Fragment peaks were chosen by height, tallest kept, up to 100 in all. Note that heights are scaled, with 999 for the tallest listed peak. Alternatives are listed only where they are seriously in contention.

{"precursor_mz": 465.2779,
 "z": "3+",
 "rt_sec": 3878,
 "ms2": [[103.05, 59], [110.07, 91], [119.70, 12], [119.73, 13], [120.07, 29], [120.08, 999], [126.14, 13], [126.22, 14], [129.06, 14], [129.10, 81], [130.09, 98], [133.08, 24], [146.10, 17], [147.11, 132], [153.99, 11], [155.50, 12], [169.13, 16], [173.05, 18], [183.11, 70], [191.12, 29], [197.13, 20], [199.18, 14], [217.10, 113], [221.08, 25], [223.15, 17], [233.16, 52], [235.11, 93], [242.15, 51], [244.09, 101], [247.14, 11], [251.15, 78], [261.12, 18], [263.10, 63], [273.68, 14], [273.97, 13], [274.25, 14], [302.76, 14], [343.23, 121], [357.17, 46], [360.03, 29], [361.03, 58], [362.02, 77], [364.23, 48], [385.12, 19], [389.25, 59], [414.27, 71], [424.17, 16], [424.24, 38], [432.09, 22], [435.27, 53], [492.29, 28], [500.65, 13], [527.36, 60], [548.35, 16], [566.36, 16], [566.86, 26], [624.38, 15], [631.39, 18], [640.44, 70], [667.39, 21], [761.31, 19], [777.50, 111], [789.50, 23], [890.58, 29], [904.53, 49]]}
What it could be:
#1 FDGALIHLIAPVK (99%)
Modified residues: none
Elemental formula: C67H108N16O16
Theoretical neutral mass: 1392.8129 Da
Precursor error: -0.8 ppm
Share of listed intensity explained: 70%
Cleavages seen: 8 of 12
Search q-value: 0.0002
Observed mass: 1392.812 Da
Peak identities: y1 = 147.11; y3 = 343.23; y4 = 414.27; y5 = 527.36; y6 = 640.44; y7 = 777.50; y7 2+ = 389.25; y8 = 890.58; y11 2+ = 566.36; b2 = 263.10; y1-H2O = 129.10; y1-NH3 = 130.09; a2 = 235.11; internal GA = 129.06; internal PV-CO = 169.13; internal DG = 173.05; internal PV = 197.13; internal IH-CO = 223.15; internal GAL = 242.15; internal DGA = 244.09; internal IH = 251.15; internal DGAL = 357.17; internal LIH = 364.23; internal ALIH = 435.27; imm(H) = 110.07; imm(F) = 120.08

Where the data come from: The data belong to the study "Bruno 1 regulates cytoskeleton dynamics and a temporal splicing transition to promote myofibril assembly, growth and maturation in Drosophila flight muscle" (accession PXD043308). The sample material stems from Drosophila melanogaster. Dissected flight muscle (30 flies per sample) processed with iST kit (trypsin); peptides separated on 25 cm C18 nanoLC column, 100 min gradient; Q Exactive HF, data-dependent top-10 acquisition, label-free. Sample conditions: material: flight muscle. Digestion was done with trypsin. Acquisition: HCD on Q Exactive HF.